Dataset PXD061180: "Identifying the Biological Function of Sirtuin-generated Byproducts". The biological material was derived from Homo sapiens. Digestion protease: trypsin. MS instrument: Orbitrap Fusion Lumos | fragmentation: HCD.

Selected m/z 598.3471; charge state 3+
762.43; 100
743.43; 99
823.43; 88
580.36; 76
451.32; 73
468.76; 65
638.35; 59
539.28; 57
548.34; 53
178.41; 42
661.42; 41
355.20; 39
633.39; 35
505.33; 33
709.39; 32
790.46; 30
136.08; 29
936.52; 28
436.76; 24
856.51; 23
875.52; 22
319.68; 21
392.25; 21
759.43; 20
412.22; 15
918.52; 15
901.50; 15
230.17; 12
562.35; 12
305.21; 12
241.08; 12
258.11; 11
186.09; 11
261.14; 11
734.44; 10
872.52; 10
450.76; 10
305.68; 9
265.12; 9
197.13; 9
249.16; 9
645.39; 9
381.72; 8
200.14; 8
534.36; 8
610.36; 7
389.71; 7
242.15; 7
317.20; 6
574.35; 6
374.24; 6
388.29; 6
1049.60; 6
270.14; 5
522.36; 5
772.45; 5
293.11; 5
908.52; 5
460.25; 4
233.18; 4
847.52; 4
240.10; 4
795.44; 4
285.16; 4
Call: [TMTpro]-SIQEIQELD[Dehydrated]K[TMTpro]
Confidence: high, 90%
Lower-ranked matches: none
Mods: a TMTpro tag on the N-terminus, dehydration on D9 and a TMTpro tag on K10 | Chemical formula: C67[13C]14H135N15[15N]4O25 | Monoisotopic mass: 1792.0228 Da | Precursor mass error: -1.8 ppm | Bond coverage: 9 of 9 | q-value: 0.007 | Protein match: Rho GDP-dissociation inhibitor 1 (ARHGDIA, P52565) | Protein positions: 34-43 | Organism: Homo sapiens | Neutral mass: 1792.019 Da
Explained peaks:
  305.21 cleaved tag
  392.25 b1
  450.76 y5-H2O++
  451.32 y1
  505.33 b2
  548.34 y2
  633.39 b3
  661.42 y3
  734.44 a4
  762.43 b4
  772.45 y4-H2O
  790.46 y4
  847.52 a5
  875.52 b5
  901.50 y5-NH3
  918.52 y5